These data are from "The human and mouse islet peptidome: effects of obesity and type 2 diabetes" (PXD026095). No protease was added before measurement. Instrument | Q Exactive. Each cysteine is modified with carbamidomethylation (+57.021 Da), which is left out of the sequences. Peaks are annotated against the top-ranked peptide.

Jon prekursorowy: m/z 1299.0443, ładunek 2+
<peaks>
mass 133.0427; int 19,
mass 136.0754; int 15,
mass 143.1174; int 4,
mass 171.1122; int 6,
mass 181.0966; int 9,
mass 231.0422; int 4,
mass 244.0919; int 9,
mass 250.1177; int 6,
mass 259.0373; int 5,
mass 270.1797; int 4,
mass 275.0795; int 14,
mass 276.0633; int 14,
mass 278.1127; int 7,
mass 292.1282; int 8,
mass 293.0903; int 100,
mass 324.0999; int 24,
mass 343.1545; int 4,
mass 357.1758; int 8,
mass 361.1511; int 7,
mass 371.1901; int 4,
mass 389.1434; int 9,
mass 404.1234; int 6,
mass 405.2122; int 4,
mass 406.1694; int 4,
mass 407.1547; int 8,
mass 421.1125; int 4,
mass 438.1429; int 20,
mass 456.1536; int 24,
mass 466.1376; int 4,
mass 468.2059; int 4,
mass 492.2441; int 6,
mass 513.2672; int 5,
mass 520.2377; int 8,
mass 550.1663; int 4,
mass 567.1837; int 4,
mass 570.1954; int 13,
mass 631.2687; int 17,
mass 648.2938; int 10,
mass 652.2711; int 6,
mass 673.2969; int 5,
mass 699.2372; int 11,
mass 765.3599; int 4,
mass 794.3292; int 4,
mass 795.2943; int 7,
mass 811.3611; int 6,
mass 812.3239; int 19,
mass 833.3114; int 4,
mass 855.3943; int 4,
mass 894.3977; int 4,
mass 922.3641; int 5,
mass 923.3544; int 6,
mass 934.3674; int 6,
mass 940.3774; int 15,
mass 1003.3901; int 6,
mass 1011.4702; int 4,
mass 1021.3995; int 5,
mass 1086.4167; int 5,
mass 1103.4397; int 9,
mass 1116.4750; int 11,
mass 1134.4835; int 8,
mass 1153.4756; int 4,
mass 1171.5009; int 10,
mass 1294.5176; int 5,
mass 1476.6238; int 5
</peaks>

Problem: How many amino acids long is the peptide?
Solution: The peptide is 21 residues long.

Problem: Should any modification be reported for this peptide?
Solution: No modifications to list.

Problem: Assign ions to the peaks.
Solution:
293.0903 y2
456.1536 y3
570.1954 y4
699.2372 y5
812.3239 y6
940.3774 y7
1103.4397 y8
171.1122 b2
270.1797 b3
513.2672 b5
673.2969 b6
934.3674 b8
1021.3995 b9
1134.4835 b10
1294.5176 b11
275.0795 y2-H2O
276.0633 y2-NH3
438.1429 y3-H2O
795.2943 y6-NH3
922.3641 y7-H2O
923.3544 y7-NH3
1086.4167 y8-NH3
1003.3901 b9-H2O
1116.4750 b10-H2O
1476.6238 b13-H2O
143.1174 a2
244.0919 int(DQ)
250.1177 int(NY-CO)
278.1127 int(NY)
292.1282 int(YQ)
324.0999 int(YC)
343.1545 int(VDQ)
357.1758 int(LEN)
361.1511 int(SIC)
371.1901 int(QLE)
389.1434 int(ENY-H2O)
404.1234 int(DQC)
405.2122 int(LYQ)
407.1547 int(ENY)
492.2441 int(SLYQ)
520.2377 int(LENY)
550.1663 int(QCCT)
567.1837 int(ENYC)
133.0427 imm. C(cam)
136.0754 imm. Y

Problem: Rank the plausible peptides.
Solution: GIVDQCCTSICSLYQLENYCN
Estimated probability: 99%
Other contenders: none in contention

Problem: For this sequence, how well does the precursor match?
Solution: theoretical_mz=1299.0424; error=+1.5 ppm.

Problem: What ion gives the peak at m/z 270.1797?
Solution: You are looking at b3 at m/z 270.1797, which corresponds to the first 3 residues (GIV), charge 1+.

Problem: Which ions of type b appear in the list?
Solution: b2, b3, b5, b6, b8, b9, b10 and b11.